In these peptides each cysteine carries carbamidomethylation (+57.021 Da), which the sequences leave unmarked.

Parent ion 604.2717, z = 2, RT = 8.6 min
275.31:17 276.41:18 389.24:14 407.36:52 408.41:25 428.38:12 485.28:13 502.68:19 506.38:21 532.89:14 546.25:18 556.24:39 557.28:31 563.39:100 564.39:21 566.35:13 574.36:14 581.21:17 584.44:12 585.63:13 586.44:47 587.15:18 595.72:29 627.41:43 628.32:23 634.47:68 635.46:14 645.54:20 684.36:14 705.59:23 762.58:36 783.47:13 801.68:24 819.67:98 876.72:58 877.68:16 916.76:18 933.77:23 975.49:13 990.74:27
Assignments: y2 +TR 276.41 | y3 +M 407.36 | y4 +V 506.38 | y5 +G 563.39 | y6 +A 634.47 | y7 +A 705.59 | y8 +G 762.58 | y9 +G 819.67 | y10 +G 876.72 | y11 +G 933.77 | y12 +G 990.74 | b3 +CGG 275.31 | b5 +GG 389.24 | b8 +GGA 574.36 | b9 +A 645.54 | b6-H2O 428.38 | b7-H2O 485.28 | b9-H2O 627.41 | b10-H2O 684.36 | b11-H2O 783.47 | b11 or y9-H2O 801.68 | p-H2O++ 595.72 | y5 13C 564.39 | y6 13C 635.46 | y10 13C 877.68
Top hit: CGGGGGGAAGVMTR (firm)
Modifications: only the fixed ones
Calculated monoisotopic mass: 1206.5234 Da
Mass error: +4.5 ppm
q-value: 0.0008
From protein: BAT2 N-terminal domain-containing protein (A0A8R2R4Q4)
Order not fixed by the main ion series: C1-G2, T13-R14

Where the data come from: The sample was obtained from Bombyx mori. Sample conditions: strain: BmN4; material: cell lysate; extract: anti-Ago3 immunoprecipitate. Enzyme used for proteolysis: trypsin. Note that the data were acquired on LTQ Orbitrap Velos with CID fragmentation. Low-resolution MS/MS; allow 0.5 m/z on fragment masses.